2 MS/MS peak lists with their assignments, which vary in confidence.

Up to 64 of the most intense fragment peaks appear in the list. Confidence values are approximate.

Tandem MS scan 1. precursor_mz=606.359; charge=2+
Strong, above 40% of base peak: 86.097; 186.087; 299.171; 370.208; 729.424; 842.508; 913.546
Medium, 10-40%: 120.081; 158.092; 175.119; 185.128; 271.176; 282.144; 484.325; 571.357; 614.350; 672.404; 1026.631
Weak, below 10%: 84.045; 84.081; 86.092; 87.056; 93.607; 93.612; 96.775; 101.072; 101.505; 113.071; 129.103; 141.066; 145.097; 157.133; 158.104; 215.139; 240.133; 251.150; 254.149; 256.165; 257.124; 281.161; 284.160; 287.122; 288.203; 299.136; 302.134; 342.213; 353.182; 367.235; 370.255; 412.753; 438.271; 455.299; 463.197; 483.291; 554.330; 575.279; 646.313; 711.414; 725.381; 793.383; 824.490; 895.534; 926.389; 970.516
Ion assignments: 175.119 = y1+ +R | 484.325 = y4+ +PIV | 571.357 = y5+ +S | 672.404 = y6+ +T | 729.424 = y7+ +G | 842.508 = y8+ +L | 913.546 = y9+ +A | 1026.631 = y10+ +L | 186.087 = b2+ +NA | 299.171 = b3+ +L | 370.208 = b4+ +A | 483.291 = b5+ +L | 554.330 = y5-NH3+ | 711.414 = y7-H2O+ | 412.753 = y8-H2O++ | 895.534 = y9-H2O+ | 281.161 = b3-H2O+ | 282.144 = b3-NH3+ | 353.182 = b4-NH3+ | 87.056 = a1+ | 158.092 = a2+ | 271.176 = a3+ | 342.213 = a4+ | 455.299 = a5+ | 157.133 = internal AL-CO | 185.128 = internal AL | 256.165 = internal ALA | 86.097 = imm(L/I)
Suggested sequence: NALALGTSPIVR [tentative, 50%]; NALALGTSPLVR [speculative, 25%]; NAIALGTSPIVR [speculative, 25%]
The sequence fits with Ile and with Leu.

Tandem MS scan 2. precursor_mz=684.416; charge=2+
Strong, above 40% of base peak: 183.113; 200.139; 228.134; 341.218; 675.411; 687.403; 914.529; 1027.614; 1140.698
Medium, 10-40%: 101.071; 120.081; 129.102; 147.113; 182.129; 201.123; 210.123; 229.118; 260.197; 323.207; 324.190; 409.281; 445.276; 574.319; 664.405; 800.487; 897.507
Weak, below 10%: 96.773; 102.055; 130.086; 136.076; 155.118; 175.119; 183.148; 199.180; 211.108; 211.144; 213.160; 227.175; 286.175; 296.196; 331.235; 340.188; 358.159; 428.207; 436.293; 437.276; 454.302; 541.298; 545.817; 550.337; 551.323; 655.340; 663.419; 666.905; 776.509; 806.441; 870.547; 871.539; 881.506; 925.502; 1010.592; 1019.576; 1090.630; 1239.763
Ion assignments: 147.113 = y1+ +K | 260.197 = y2+ +L | 331.235 = y3+ +A | 445.276 = y4+ +N | 574.319 = y5+ +E | 687.403 = y6+ +L | 800.487 = y7+ +L | 914.529 = y8+ +N | 1027.614 = y9+ +L | 1140.698 = y10+ +L | 1239.763 = y11+ +V | 228.134 = b2+ +QV | 341.218 = b3+ +L | 454.302 = b4+ +L | 129.102 = y1-H2O+ | 130.086 = y1-NH3+ | 897.507 = y8-NH3+ | 1010.592 = y9-NH3+ | 210.123 = b2-H2O+ | 211.108 = b2-NH3+ | 323.207 = b3-H2O+ | 324.190 = b3-NH3+ | 436.293 = b4-H2O+ | 437.276 = b4-NH3+ | 550.337 = b5-H2O+ | 551.323 = b5-NH3+ | 663.419 = b6-H2O+ | 664.405 = b6-NH3+ | 776.509 = b7-H2O+ | 1090.630 = b10-H2O+ | 101.071 = a1+ | 200.139 = a2+ | 675.411 = precursor-H2O++ | 199.180 = internal LL-CO | 213.160 = internal VL | 227.175 = internal LL | 428.207 = internal LENA | 102.055 = imm(E)
Suggested sequence: QVLLNLLENALK [tentative, 50%]; QVLLNLIENALK [tentative, 50%]
The sequence fits with Ile and with Leu.

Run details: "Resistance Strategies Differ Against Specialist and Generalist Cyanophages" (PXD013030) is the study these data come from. Sample details: organism: Synechococcus; treatment: cyanophage infection. The proteins underwent trypsin digestion. Spectra were recorded on Q Exactive using HCD fragmentation.